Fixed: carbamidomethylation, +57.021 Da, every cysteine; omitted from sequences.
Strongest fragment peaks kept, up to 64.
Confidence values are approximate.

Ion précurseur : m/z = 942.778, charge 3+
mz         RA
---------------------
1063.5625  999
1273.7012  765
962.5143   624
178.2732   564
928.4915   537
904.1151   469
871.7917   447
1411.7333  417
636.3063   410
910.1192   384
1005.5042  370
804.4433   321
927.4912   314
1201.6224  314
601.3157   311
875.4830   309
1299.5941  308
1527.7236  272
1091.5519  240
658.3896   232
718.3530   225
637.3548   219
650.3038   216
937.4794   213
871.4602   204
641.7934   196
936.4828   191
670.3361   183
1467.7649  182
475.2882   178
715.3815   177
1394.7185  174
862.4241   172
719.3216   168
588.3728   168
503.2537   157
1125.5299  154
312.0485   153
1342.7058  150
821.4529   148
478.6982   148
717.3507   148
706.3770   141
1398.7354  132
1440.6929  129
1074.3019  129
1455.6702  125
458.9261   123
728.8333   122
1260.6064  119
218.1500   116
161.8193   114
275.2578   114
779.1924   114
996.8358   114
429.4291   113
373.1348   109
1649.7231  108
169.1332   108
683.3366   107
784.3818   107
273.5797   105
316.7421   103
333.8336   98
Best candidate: KSSLNKYDS[+79.9663]PVSS[+79.9663]PITSASELGSIAK
Conf.: probable, 95%
Lower-ranked matches: none in contention
Modifications: phosphorylation on S9 and phosphorylation on S13 | Theoretical neutral mass: 2825.3137 Da | Matched intensity: 50% | Observed mass: 2825.312 Da
Identified fragments:
218.1500,y2
475.2882,y5
503.2537,b9-H3PO4 2+
588.3728,y6
601.3157,b11-H3PO4 2+
637.3548,y13 2+
641.7934,b11-NH3 2+
650.3038,b11 2+
658.3896,b6
715.3815,y15-H3PO4 2+
804.4433,y8
821.4529,b7
862.4241,y17 2+
875.4830,y9
910.1192,prec-H3PO4 3+
936.4828,b8
937.4794,b8 isotope
962.5143,y10
1005.5042,b9-H3PO4
1063.5625,y11
1201.6224,b11-H3PO4
1273.7012,y13
1299.5941,b11
1440.6929,y14
1527.7236,y15

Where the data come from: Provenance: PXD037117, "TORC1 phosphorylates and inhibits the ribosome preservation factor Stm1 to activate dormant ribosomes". The study covers Saccharomyces cerevisiae and Homo sapiens. Sample conditions: extract: phosphopeptides (Fe(III)-IMAC enrichment). Instrument: Orbitrap Fusion Lumos.